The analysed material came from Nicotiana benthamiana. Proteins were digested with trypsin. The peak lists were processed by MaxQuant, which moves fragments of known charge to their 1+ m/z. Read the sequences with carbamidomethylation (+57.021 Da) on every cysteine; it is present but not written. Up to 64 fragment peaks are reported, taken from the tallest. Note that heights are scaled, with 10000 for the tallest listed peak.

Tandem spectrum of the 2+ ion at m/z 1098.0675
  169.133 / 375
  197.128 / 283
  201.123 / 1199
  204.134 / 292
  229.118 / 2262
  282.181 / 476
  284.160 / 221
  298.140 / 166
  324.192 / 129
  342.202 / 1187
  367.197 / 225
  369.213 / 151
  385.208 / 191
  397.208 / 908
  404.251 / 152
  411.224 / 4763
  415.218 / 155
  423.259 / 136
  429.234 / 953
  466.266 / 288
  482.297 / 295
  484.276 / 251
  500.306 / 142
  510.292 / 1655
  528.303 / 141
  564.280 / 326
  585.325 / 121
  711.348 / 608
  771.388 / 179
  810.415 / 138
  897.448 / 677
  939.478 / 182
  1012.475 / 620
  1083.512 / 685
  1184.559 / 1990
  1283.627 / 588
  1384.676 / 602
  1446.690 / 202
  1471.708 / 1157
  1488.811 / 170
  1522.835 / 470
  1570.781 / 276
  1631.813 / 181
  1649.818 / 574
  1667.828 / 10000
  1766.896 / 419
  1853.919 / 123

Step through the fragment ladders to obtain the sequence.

The 2+ precursor ion, m/z 1098.0675, has neutral mass 2194.120 Da.

From a start of water plus a proton (19.018), the y ions read from the C-terminal end:
y2 204.134: +185.116 = a gap that fits G + K (order open)
y4 404.251: +200.117 = a gap that fits L/I + S, or T + V (order open)
y5 564.280: +160.029 = C(+57.02)
y6 711.348: +147.068 = F
y7 810.415: +99.067 = V
y8 897.448: +87.033 = S
y9 1012.475: +115.027 = D
y10 1083.512: +71.037 = A
y11 1184.559: +101.047 = T
y12 1283.627: +99.068 = V
y13 1384.676: +101.049 = T
y14 1471.708: +87.032 = S
y15 1570.781: +99.073 = V
y16 1667.828: +97.047 = P
y17 1766.896: +99.068 = V
y18 1853.919: +87.023 = S
MH+ exceeds the last y ion by 341.21, corresponding to residues left unassigned

b series | from N-terminus | start H+ (1.007):
b2 229.118: +228.111 = a gap that fits D + L/I, or E + V, or M + P (order open)
b3 342.202: +113.084 = L/I
b4 429.234: +87.032 = S
b5 528.303: +99.069 = V

What the steps support is <gap 228.111>LSVPVSTVTADSVFC<gap 200.117><gap 185.116>; they leave the rest open. Any L could be I.

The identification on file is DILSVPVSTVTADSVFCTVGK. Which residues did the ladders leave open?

228.111 = DI (calculated 228.111)
200.117 = TV (calculated 200.116)
185.116 = GK (calculated 185.116)
Whole peptide: calculated 2194.119 Da, measured 2194.120.

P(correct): 0.99
Annotation:
mz,ion
1667.83,y16
411.22,b4-H2O
229.12,b2
1184.56,y11
510.29,b5-H2O
201.12,a2
342.20,b3
1471.71,y14
429.23,b4
1083.51,y10
897.45,y8
1012.48,y9
711.35,y6
1384.68,y13
1283.63,y12
1649.82,y16-H2O
1766.90,y17
169.13,int(VP-CO)
564.28,y5
204.13,y2
197.13,int(VP)
1570.78,y15
484.28,int(PVSTV)
284.16,int(SVP)
385.21,int(PVST)
404.25,y4
500.31,a5
528.30,b5
810.42,y7
324.19,b3-H2O
1853.92,y18
585.33,int(PVSTVT)